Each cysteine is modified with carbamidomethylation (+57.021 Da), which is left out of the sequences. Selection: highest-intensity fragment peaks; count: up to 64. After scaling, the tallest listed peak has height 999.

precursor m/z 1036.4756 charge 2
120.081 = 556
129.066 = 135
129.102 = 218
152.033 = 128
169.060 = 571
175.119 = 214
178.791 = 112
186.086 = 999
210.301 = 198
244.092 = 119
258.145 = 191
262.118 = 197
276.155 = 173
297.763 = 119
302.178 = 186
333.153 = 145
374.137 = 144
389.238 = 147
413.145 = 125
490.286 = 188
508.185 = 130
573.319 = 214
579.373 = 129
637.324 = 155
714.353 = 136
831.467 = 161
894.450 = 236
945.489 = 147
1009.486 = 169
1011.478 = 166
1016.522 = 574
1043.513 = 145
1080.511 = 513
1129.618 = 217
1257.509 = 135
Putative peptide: GQFNEDSTLADGSLM[Oxidation]TIEK, probability 0.99
PTMs: oxidation on M15; Precursor error: -2.4 ppm; Share of listed intensity explained: 68%; Cleavages seen: 9 of 18; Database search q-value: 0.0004; Precursor neutral mass: 2070.937 Da; Order taken from the database: G1-Q2, N4-L9, G12-L14, E18-K19
Explained peaks: 120.081 imm. F, 129.102 y1-H2O, 169.060 b2-NH3, 186.086 b2, 244.092 int NE, 258.145 y2-H2O, 262.118 int FN, 276.155 y2, 333.153 b3, 389.238 y3, 490.286 y4, 573.319 y5-CH4SO, 637.324 y5, 894.450 y8, 945.489 y9-CH4SO, 1009.486 y9, 1016.522 y10-CH4SO, 1080.511 y10

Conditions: The sample was sourced from Phaeodactylum tricornutum. The sample: strain: Pt1 CCMP2561; material: cells; time: 7 days. Protein digestion was performed with trypsin. Spectra were recorded on Q Exactive HF using HCD fragmentation.